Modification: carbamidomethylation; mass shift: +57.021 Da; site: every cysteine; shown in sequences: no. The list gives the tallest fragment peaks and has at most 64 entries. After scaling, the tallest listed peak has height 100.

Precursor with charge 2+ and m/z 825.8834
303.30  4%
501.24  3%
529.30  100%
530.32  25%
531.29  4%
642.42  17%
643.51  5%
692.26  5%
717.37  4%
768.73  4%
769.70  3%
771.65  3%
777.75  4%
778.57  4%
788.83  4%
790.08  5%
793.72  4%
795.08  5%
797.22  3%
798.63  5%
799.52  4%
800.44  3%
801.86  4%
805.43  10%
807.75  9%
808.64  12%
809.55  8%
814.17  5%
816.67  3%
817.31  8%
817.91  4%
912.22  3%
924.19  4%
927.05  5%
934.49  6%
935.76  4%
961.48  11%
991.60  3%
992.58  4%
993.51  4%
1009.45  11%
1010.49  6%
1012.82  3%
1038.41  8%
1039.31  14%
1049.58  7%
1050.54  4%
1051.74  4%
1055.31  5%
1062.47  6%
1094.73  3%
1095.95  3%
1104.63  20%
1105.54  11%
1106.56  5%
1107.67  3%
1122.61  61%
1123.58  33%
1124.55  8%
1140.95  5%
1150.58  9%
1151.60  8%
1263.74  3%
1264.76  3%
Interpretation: DSGQLTDEYLPEQR
Posterior probability: 0.99
Alternative assignments: none
PTMs: none
Calculated mass: 1649.7533 Da
Precursor error: -0.6 ppm
Explained intensity: 60%
Bond coverage: 8 of 13
Organism: Rattus norvegicus
Peak identities: [(303.30, "y(2)"), (501.24, "b(5)"), (529.30, "y(4)"), (530.32, "y(4) iso1"), (642.42, "y(5)"), (643.51, "y(5) iso1"), (717.37, "b(7)"), (805.43, "y(6)"), (934.49, "y(7)"), (1009.45, "b(9)"), (1010.49, "b(9) iso1"), (1049.58, "y(8)"), (1050.54, "y(8) iso1"), (1104.63, "b(10)-H2O"), (1122.61, "b(10)"), (1123.58, "b(10) iso1"), (1150.58, "y(9)"), (1151.60, "y(9) iso1"), (1263.74, "y(10)"), (1264.76, "y(10) iso1")]

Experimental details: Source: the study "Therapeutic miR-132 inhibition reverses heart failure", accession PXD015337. The material is from Rattus norvegicus. Sample conditions: material: neonatal rat cardiomyocytes, membrane protein fraction. Cleavage enzyme: trypsin. MS/MS acquired on Orbitrap Fusion Lumos. Expect fragment mass errors of up to 0.5 m/z.